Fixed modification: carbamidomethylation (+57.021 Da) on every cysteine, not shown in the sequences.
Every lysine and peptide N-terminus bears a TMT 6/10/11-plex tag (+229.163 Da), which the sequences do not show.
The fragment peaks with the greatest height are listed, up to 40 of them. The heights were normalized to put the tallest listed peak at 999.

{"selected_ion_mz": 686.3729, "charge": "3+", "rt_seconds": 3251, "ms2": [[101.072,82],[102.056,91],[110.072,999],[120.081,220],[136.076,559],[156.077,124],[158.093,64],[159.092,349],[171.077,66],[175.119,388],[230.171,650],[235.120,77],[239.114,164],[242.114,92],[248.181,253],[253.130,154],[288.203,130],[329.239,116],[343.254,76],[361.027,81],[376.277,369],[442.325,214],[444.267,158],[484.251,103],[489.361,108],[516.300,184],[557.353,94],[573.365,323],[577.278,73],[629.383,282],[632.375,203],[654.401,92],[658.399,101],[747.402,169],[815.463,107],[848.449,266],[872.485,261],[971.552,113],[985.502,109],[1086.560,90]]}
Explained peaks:
| m/z | ion |
|---|---|
| 175.119 | y(1)+ |
| 288.203 | y(2)+ |
| 632.375 | y(6)+ |
| 747.402 | y(7)+ |
| 848.449 | y(8)+ |
| 985.502 | y(9)+ |
| 1086.560 | y(10)+ |
| 516.300 | b(3)+ |
| 629.383 | b(4)+ |
| 815.463 | b(5)+ |
| 872.485 | b(6)+ |
| 971.552 | b(7)+ |
| 158.093 | y(1)-NH3+ |
| 484.251 | y(9)-H2O++ |
| 239.114 | int(TH) |
| 101.072 | immonium Q |
| 110.072 | immonium H |
| 159.092 | immonium W |
| 230.171 | tag ion |
Ranking: {"GQTLWGVTHTDATTALR": "99%"}
Modified residues: only the fixed ones
Error: +3.1 ppm
Bond coverage: 11 of 16
Neutral mass: 2056.097 Da
Specificity: one end was not made by the enzyme
Residues the ladder does not order: G1-T3, A12-A15

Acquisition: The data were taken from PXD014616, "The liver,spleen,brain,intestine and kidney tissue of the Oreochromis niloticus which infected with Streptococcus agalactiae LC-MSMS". Source organism: Oreochromis niloticus niloticus. Tissue lysis in urea/SDS, reduction, alkylation, trypsin digestion, TMT labelling, pooling, high-pH reversed-phase fractionation, then nanoLC C18 with Q Exactive MS/MS (m/z 350-1300). Sample conditions: fraction: 5. Peptides were generated by digestion with trypsin. Data were collected with HCD fragmentation on Q Exactive.